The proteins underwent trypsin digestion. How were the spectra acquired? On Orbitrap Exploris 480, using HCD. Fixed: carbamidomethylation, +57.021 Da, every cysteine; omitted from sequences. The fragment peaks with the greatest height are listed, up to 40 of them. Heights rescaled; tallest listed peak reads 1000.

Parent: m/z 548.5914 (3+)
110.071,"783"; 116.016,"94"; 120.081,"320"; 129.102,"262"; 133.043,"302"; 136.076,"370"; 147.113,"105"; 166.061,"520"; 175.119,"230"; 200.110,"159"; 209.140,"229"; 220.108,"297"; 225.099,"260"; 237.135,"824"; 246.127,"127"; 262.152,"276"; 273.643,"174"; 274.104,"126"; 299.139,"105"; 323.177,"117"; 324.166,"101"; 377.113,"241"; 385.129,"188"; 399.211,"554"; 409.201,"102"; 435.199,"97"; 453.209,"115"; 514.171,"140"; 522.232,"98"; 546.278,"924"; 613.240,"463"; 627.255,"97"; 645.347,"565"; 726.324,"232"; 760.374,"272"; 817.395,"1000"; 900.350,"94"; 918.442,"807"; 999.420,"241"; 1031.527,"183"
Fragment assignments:
m/z 817.395: y7
m/z 546.278: y4
m/z 237.135: b2
m/z 918.442: y8
m/z 110.071: imm. H
m/z 645.347: y5
m/z 399.211: y3
m/z 613.240: b5
m/z 120.081: imm. F
m/z 133.043: imm. C(cam)
m/z 262.152: y2
m/z 760.374: y6
m/z 225.099: int. HS
m/z 999.420: b9
m/z 377.113: int. SEC
m/z 726.324: b6
m/z 175.119: y1
m/z 209.140: a2
m/z 1031.527: y9
m/z 273.643: y4++
m/z 200.110: y3++
m/z 514.171: int. HSEC
m/z 274.104: int. TGD
m/z 323.177: y5++
m/z 453.209: b4
m/z 409.201: y7++
m/z 324.166: b3
m/z 435.199: b4-H2O
Shortlist:
  VHSECLTGDVFHSR [secure, 99%]
Modified residues: only the fixed ones; Explained intensity: 81%; Backbone bonds with an ion: 12 of 13; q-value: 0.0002; Measured neutral mass: 1642.752 Da; Residues whose order the peaks leave open: V1-H2